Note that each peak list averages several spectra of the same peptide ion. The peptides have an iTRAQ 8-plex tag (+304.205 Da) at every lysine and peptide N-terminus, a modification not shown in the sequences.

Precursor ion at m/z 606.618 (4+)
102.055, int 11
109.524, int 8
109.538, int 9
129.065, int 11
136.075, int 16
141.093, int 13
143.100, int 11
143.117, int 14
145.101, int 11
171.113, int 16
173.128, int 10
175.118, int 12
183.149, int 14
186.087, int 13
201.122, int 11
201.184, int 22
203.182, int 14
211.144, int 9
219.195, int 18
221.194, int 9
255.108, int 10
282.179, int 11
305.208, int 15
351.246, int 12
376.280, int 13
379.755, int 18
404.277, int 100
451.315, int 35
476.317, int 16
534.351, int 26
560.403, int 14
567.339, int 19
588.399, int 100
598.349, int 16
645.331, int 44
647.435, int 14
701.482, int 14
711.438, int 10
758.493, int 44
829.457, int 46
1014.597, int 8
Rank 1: VAILGAAGGIGQSLSLLM[Oxidation]K
Probability: 90%
PTMs: oxidation on M18
Matched intensity: 57%
Bonds covered: 7 of 18
Taxon: Arabidopsis thaliana
Residues whose order the peaks leave open: A2-I3, A6-L16
Peak identities:
- 451.32: y1+
- 598.35: y2+
- 711.44: y3+
- 404.28: b1+
- 588.40: b3+
- 701.48: b4+
- 758.49: b5+
- 534.35: y2-CH4SO+
- 647.44: y3-CH4SO+
- 376.28: a1+
- 560.40: a3+
- 129.07: int GA
- 143.12: int LG-CO
- 171.11: int LG
- 173.13: int SL-CO
- 186.09: int GQ
- 201.12: int SL
- 305.21: tag ion

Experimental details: Species of origin: Arabidopsis thaliana. Method used for fragmentation: HCD.